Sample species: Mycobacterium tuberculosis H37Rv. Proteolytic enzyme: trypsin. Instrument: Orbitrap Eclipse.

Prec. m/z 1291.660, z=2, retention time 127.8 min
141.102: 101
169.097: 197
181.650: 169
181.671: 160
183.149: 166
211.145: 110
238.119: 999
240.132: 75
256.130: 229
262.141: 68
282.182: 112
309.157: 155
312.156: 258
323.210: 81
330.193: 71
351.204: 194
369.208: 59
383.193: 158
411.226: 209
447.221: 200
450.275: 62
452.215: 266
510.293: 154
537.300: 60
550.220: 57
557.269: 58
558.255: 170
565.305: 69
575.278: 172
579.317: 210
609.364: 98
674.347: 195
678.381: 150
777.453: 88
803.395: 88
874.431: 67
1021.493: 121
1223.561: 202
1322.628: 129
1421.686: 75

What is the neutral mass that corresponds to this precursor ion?
Multiplying (m/z − 1.00728) by 2 gives a neutral mass of 2581.305 Da.

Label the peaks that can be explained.
238.12 (internal PAS-H2O), 256.13 (internal PAS), 262.14 (y2+), 282.18 (internal LPA), 312.16 (b3+), 383.19 (b4+), 411.23 (internal PLAE), 447.22 (y4+), 450.28 (internal PAPLA), 452.22 (b5-H2O+), 510.29 (internal PLAEV), 557.27 (y5-H2O+), 558.26 (y5-NH3+), 565.31 (b6-H2O+), 575.28 (y5+), 579.32 (internal PAPLAE), 609.36 (internal PLAEVV), 674.35 (y6+), 803.40 (y7+), 874.43 (y8+), 1021.49 (y9+), 1223.56 (y11+), 1322.63 (y12+), 1421.69 (y13+)

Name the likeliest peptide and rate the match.
- (ac)-TAPASLPAPLAEVVSDFAEVQGQDK 99%